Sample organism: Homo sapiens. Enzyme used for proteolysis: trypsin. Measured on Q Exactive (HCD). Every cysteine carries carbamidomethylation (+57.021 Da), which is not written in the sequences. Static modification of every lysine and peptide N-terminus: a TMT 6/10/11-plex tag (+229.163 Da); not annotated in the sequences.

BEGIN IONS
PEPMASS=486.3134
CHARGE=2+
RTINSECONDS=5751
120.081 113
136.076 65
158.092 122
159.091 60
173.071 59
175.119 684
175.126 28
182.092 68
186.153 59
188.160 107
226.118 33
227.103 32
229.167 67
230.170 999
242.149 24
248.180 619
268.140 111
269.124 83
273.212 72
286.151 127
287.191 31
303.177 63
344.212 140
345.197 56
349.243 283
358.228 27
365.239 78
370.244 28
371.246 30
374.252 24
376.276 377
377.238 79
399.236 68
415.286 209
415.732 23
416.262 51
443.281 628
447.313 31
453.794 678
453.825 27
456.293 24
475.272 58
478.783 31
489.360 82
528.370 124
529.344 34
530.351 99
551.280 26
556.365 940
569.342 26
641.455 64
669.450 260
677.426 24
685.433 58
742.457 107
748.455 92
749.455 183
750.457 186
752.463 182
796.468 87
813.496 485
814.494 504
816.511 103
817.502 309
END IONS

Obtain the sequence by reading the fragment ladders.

The 2+ precursor at m/z 486.3134 corresponds to a neutral mass of 970.612 Da.

y ladder (C-terminus first), start = water + proton (19.018):
y1 175.119: +156.101 = R
y2 303.177: +128.058 = Q
y3 416.262: +113.085 = L/I
y4 529.344: +113.082 = L/I
y(n) 685.433: +156.089 = a gap consistent with R, or G + V
Mass difference, last y ion to MH+: 286.19 = G with the terminal +229.16

The b ions, taken from the N-terminus, build up from a proton (1.007):
b1 287.191: +286.184 = G with the terminal +229.16
b2 344.212: +57.021 = G
b3 443.281: +99.069 = V
b4 556.365: +113.084 = L/I
b5 669.450: +113.085 = L/I
From the final b ion to the full peptide (MH+, water subtracted): 284.16 = a gap consistent with Q + R

Match: GGVLIQR, calculated mass 970.613 Da. Note that the steps do not separate L from I.

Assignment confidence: near certain
Matched peaks:
158.09 → y1-NH3
175.12 → y1
230.17 → whole tag
286.15 → y2-NH3
287.19 → b1
303.18 → y2
344.21 → b2
399.24 → y3-NH3
415.29 → a3
416.26 → y3
443.28 → b3
528.37 → a4
529.34 → y4
556.37 → b4
641.46 → a5
669.45 → b5
685.43 → y6